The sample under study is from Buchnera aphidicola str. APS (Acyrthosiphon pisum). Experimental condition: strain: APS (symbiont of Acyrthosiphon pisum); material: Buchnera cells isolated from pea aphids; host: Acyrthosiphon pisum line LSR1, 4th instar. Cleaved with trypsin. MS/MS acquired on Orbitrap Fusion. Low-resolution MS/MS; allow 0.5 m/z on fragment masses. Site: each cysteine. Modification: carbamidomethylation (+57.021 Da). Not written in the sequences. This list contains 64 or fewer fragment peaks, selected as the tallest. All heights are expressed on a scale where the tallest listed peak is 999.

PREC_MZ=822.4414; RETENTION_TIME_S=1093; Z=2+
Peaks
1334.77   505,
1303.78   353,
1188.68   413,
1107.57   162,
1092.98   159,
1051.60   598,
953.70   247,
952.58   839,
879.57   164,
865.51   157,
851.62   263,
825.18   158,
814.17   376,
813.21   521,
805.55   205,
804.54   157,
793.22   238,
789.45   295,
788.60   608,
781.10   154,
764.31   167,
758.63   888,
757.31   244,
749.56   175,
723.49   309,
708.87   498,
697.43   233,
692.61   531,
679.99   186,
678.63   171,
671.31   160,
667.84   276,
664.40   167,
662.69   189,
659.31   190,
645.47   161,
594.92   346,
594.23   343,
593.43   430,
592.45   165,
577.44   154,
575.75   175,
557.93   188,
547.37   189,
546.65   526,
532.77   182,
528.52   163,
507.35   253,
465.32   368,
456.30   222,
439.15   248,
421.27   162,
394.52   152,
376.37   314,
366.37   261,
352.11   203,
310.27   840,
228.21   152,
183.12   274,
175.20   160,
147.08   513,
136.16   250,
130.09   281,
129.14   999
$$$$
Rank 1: KVIDHVTQGNLEYK [0.99]
Chemical formula: C73H118N20O23
Theoretical neutral mass: 1642.8679 Da
Precursor error: +0.2 ppm
Protein match: ATP synthase gamma chain (atpG, P57123)
Residues: 51-64
Order not fixed by the main ion series: G9-E12
Annotated peaks:
147.08	y1
310.27	y2
723.49	y6
851.62	y7
952.58	y8
1051.60	y9
1188.68	y10
594.92	y10^2
1303.78	y11
708.87	y12^2
758.63	y13^2
228.21	b2
456.30	b4
593.43	b5
692.61	b6
1334.77	b12
129.14	y1-H2O
421.27	y3-H2O
664.40	a6
749.56	b13^2 or y13-H2O^2
813.21	precursor-H2O^2
136.16	Imm-Y
953.70	y8 M+1